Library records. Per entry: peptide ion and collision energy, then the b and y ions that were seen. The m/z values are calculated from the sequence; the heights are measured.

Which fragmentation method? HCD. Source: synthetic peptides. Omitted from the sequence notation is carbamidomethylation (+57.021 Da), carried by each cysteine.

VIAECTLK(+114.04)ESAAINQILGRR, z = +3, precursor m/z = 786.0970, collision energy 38
1072.566 [1.000] [y18++]; 972.526 [0.550] [y16++]; 892.510 [0.520] [y15++]
213.160 [0.500] [b2]; 785.445 [0.490] [y13++]; 175.119 [0.480] [y1]
664.376 [0.460] [y12++]; 841.987 [0.400] [y14++]; 1037.047 [0.400] [y17++]
599.854 [0.270] [y11++]; 284.197 [0.210] [b3]; 556.338 [0.100] [y10++]
1129.108 [0.090] [y19++]; 1198.702 [0.090] [y11]; 1327.744 [0.070] [y12]

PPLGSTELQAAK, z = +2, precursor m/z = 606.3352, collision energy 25
557.809 [1.000] [y11++]; 904.473 [0.290] [y9]; 1017.557 [0.200] [y10]
1065.557 [0.190] [b11]; 1114.610 [0.190] [y11]; 147.113 [0.160] [y1]
218.150 [0.160] [y2]; 994.520 [0.140] [b10]; 682.341 [0.130] [b7]
923.483 [0.130] [b9]; 289.187 [0.120] [y3]; 795.425 [0.090] [b8]
530.330 [0.080] [y5]; 308.197 [0.070] [b3]; 847.452 [0.050] [y8]
195.113 [0.040] [b2]; 417.246 [0.040] [y4]; 760.420 [0.040] [y7]
365.218 [0.030] [b4]; 509.282 [0.020] [y10++]; 452.250 [0.010] [b5]

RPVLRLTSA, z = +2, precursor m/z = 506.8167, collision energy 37
856.525 [1.000] [y8]; 177.087 [0.220] [y2]; 759.472 [0.160] [y7]
311.711 [0.140] [b5++]; 660.404 [0.120] [y6]; 466.314 [0.110] [b4]
462.293 [0.100] [b8++]; 353.230 [0.080] [b3]; 428.766 [0.080] [y8++]
278.135 [0.050] [y3]; 418.777 [0.040] [b7++]; 254.161 [0.030] [b2]
547.320 [0.030] [y5]; 368.253 [0.020] [b6++]; 380.240 [0.020] [y7++]

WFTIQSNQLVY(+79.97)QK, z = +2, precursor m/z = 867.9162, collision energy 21
518.201 [1.000] [y3]; 1059.487 [0.580] [y8]; 1217.631 [0.430] [b10]
701.342 [0.420] [y11++]; 1401.677 [0.410] [y11]; 435.203 [0.300] [b3]
1187.546 [0.290] [y9]; 1300.630 [0.260] [y10]; 334.155 [0.240] [b2]
617.269 [0.220] [y4]; 676.345 [0.210] [b5]; 275.171 [0.180] [y2]
972.455 [0.170] [y7]; 730.354 [0.160] [y5]; 548.287 [0.130] [b4]
858.412 [0.120] [y6]; 1118.563 [0.110] [b9]; 1460.661 [0.090] [b11]
774.877 [0.080] [y12++]; 147.113 [0.070] [y1]; 650.818 [0.070] [y10++]
1005.479 [0.070] [b8]; 594.276 [0.060] [y9++]; 763.377 [0.040] [b6]
1588.720 [0.030] [b12]; 877.420 [0.020] [b7]

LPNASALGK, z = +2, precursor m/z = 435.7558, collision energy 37
660.367 [1.000] [y7]; 204.134 [0.800] [y2]; 379.214 [0.620] [y8++]
546.325 [0.600] [y6]; 317.218 [0.490] [y3]; 475.287 [0.370] [y5]
147.113 [0.300] [y1]; 388.255 [0.290] [y4]; 757.420 [0.230] [y8]
211.144 [0.100] [b2]; 554.293 [0.080] [b6]; 325.187 [0.030] [b3]

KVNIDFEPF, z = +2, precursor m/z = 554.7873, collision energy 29
263.139 [1.000] [y2]; 846.436 [0.340] [b7]; 570.325 [0.080] [b5]
717.393 [0.070] [b6]; 166.086 [0.050] [y1]; 455.298 [0.040] [b4]

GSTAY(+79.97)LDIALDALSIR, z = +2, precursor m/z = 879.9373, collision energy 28
858.504 [1.000] [y8]; 1086.615 [0.630] [y10]; 1199.699 [0.560] [y11]
787.467 [0.390] [y7]; 674.383 [0.360] [y6]; 971.588 [0.360] [y9]
1442.729 [0.290] [y12]; 559.356 [0.240] [y5]; 375.235 [0.230] [y3]
788.286 [0.130] [b7]; 560.175 [0.120] [b5]; 175.119 [0.110] [y1]
317.146 [0.100] [b4]; 488.319 [0.100] [y4]; 673.259 [0.080] [b6]
901.370 [0.070] [b8]; 288.203 [0.060] [y2]; 1513.766 [0.060] [y13]
972.407 [0.050] [b9]; 246.108 [0.040] [b3]; 1085.491 [0.020] [b10]
851.427 [0.010] [y15++]

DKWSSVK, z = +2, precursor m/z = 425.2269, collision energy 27
606.325 [1.000] [y5]; 367.713 [0.350] [y6++]; 147.113 [0.280] [y1]
420.245 [0.280] [y4]; 244.129 [0.160] [b2]; 333.213 [0.060] [y3]
430.208 [0.050] [b3]; 246.181 [0.040] [y2]; 703.341 [0.040] [b6]
604.273 [0.030] [b5]; 517.241 [0.020] [b4]

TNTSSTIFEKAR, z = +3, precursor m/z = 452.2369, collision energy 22
570.306 [1.000] [y10++]; 519.783 [0.330] [y9++]; 216.098 [0.310] [b2]
476.267 [0.220] [y8++]; 627.328 [0.160] [y11++]; 650.362 [0.090] [y5]
325.685 [0.050] [y5++]; 317.146 [0.040] [b3]; 432.751 [0.040] [y7++]
503.294 [0.040] [y4]; 374.251 [0.030] [y3]; 382.227 [0.020] [y6++]
763.446 [0.020] [y6]; 246.156 [0.010] [y2]; 951.526 [0.010] [y8]

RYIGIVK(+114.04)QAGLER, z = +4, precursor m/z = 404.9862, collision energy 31
490.277 [1.000] [b4]; 673.363 [0.490] [y6]; 545.304 [0.480] [y5]
474.267 [0.440] [y4]; 603.361 [0.390] [b5]; 320.172 [0.340] [b2]
458.254 [0.270] [y7++]; 507.788 [0.230] [y8++]; 304.162 [0.220] [y2]
175.119 [0.190] [y1]; 417.246 [0.150] [y3]; 433.256 [0.130] [b3]
915.501 [0.110] [y7]; 702.430 [0.090] [b6]; 564.330 [0.030] [y9++]
1014.569 [0.030] [y8]